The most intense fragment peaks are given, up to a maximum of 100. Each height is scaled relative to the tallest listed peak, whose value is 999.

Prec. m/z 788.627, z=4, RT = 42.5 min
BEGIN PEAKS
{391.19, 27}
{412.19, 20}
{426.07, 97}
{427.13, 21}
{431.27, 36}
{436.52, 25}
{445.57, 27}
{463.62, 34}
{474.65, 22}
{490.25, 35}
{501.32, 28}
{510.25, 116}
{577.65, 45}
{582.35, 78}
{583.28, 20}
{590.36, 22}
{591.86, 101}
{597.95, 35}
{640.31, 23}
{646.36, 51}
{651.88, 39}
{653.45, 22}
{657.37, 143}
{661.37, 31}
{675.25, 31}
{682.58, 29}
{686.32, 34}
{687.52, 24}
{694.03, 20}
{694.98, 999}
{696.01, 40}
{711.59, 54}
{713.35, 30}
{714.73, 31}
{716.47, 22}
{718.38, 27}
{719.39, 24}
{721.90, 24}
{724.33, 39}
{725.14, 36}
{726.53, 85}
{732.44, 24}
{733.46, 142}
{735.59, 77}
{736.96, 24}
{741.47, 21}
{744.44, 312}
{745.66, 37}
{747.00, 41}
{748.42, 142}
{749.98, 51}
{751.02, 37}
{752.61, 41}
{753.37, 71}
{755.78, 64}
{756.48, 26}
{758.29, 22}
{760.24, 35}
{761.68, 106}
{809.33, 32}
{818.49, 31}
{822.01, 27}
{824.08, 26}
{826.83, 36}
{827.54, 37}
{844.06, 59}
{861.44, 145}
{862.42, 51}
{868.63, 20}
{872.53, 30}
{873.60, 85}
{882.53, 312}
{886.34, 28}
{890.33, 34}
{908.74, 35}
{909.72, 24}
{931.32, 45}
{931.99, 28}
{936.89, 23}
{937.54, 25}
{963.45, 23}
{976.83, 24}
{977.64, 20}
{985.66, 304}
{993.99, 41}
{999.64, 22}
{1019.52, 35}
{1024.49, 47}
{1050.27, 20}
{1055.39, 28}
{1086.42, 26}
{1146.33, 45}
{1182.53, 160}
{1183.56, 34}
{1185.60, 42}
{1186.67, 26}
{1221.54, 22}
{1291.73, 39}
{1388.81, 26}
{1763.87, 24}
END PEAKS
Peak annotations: 426.07: y4, 861.44: y8, 1024.49: y9, 1291.73: y12, 694.98: y13²⁺, 844.06: y16²⁺, 985.66: y19²⁺, 657.37: y19³⁺, 753.37: b8, 890.33: b9, 1019.52: b10, 510.25: b10²⁺, 1182.53: b11, 591.86: b11²⁺, 733.46: b14²⁺, 818.49: b16²⁺, 1763.87: b17, 882.53: b17²⁺, 873.60: b17-H2O²⁺, 427.13: y4 iso1, 1183.56: b11 iso1
ID: ATGEHASVHEYPGELGQPPGLYPSNHPPGR
Estimated confidence: 99%
Mods: none; Elemental formula: C139H203N41O44; Bond coverage: 11 of 29; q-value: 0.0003; Order not fixed by the main ion series: A1-V8, P12-E14, L15-G16, P19-L21, P23-H26, P27-R30

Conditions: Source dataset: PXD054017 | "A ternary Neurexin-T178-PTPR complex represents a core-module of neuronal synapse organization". Species listed for the study: Mus musculus and Rattus norvegicus. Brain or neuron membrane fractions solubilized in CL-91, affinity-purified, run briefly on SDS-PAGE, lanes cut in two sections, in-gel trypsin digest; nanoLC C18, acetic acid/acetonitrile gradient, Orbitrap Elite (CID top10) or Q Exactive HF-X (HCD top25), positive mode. Proteolysis: trypsin. Fragmentation was carried out by CID. Fragment masses are of low resolution, good to about 0.5 m/z.